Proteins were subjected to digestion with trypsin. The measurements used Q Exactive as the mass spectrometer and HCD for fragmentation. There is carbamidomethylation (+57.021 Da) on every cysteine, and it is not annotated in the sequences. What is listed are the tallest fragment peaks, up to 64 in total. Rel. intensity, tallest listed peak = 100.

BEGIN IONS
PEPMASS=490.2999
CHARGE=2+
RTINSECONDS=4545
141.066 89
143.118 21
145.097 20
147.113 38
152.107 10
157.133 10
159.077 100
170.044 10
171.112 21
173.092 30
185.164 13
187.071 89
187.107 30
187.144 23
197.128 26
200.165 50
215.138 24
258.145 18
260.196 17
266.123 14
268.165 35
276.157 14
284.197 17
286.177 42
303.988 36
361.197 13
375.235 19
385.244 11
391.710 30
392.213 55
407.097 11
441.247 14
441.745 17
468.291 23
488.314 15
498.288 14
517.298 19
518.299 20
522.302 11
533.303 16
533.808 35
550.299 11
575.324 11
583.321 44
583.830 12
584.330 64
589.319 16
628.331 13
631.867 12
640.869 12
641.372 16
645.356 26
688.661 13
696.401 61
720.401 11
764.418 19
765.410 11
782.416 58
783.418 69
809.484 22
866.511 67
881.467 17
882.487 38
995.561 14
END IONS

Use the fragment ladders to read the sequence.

A neutral mass of 978.585 Da follows from the precursor at m/z 490.2999 with charge 2+.

The y series goes from the C-terminus, and its starting value is water plus a proton (19.018):
y1 147.113: +128.095 = K
y2 260.196: +113.083 = L/I
y4 468.291: +208.095 = perhaps A + H (order unknown)
y5 583.321: +115.030 = D
y6 696.401: +113.080 = L/I
y7 809.484: +113.083 = L/I
y8 866.511: +57.027 = G
How far from the last y ion to MH+? 113.08 = L/I

Stepping through the b ions from the N-terminus, beginning from a proton (1.007):
b2 171.112: +170.105 = perhaps A + V, or G + L/I (order unknown)
b3 284.197: +113.085 = L/I
b ion 720.401: +436.204 = a gap, not read here
Last b ion to whole peptide (MH+, less water): 241.18 = perhaps K + L/I (order unknown)

Combined: LGLLD<208.095>LK. These steps give only the mass of each gap. L is written for L/I.

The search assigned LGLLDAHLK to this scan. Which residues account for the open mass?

Gap 208.095 -> AH (208.096)
Its calculated mass is 978.586 Da, and the precursor gives 978.585.

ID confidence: almost certain
Peak annotations: 147.113 is y1; 260.196 is y2; 468.291 is y4; 583.321 is y5; 696.401 is y6; 809.484 is y7; 866.511 is y8; 171.112 is b2; 284.197 is b3; 720.401 is b7; 143.118 is a2